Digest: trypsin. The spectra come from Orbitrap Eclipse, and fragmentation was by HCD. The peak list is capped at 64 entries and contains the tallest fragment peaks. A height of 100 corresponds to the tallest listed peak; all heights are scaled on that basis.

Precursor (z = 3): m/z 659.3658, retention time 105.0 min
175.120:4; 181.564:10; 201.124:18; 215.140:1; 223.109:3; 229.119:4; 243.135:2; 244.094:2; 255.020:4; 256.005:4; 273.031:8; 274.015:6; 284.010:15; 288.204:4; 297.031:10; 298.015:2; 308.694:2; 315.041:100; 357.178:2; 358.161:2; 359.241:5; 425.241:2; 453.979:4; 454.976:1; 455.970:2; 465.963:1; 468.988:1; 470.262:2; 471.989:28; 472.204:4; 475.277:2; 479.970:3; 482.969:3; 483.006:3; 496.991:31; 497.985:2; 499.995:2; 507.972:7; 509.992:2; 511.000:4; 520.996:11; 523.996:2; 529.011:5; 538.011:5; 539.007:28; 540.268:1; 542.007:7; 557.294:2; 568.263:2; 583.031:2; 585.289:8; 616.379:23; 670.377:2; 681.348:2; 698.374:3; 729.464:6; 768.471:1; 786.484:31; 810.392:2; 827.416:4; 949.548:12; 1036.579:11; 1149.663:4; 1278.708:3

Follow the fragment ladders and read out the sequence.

With a charge of 3+, the precursor at m/z 659.3658 amounts to 1975.076 Da as a neutral molecule.

y series from the C-terminal end, starting value H2O + H+ (19.018):
y1 175.120: +156.102 = R
y2 288.204: +113.084 = L/I
y3 359.241: +71.037 = A
y5 616.379: +257.138 = a gap, perhaps E + K, or R + T
y6 729.464: +113.085 = L/I
y7 786.484: +57.020 = G
y8 949.548: +163.064 = Y
y9 1036.579: +87.031 = S
y10 1149.663: +113.084 = L/I
y11 1278.708: +129.045 = E
How far from the last y ion to MH+? 697.37 = an open gap

b series | from N-terminus | start H+ (1.007):
b2 229.119: +228.112 = a gap, perhaps D + L/I, or E + V, or M + P
b3 358.161: +129.042 = E
b4 472.204: +114.043 = N
b5 585.289: +113.085 = L/I
b6 698.374: +113.085 = L/I
b7 827.416: +129.042 = E

These singly charged ions give only part of the sequence: [gap 228.112]ENLLELSYGL[gap 257.138]ALR. I and L are not distinguished.

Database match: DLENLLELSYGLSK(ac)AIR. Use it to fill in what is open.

Gap 228.112 -> DL (228.111)
Gap 257.138 -> SK(ac) (257.138)
Its calculated mass is 1975.063 Da, and the precursor gives 1975.076.

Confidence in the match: 99%
Peaks accounted for: 175.120 = y1, 201.124 = a2, 229.119 = b2, 288.204 = y2, 308.694 = y5^2+, 357.178 = internal LEN, 358.161 = b3, 359.241 = y3, 470.262 = internal LENL, 472.204 = b4, 475.277 = y8^2+, 557.294 = a5, 568.263 = b5-NH3, 585.289 = b5, 616.379 = y5, 670.377 = a6, 681.348 = b6-NH3, 698.374 = b6, 729.464 = y6, 768.471 = y7-H2O, 786.484 = y7, 810.392 = b7-NH3, 827.416 = b7, 949.548 = y8, 1036.579 = y9, 1149.663 = y10, 1278.708 = y11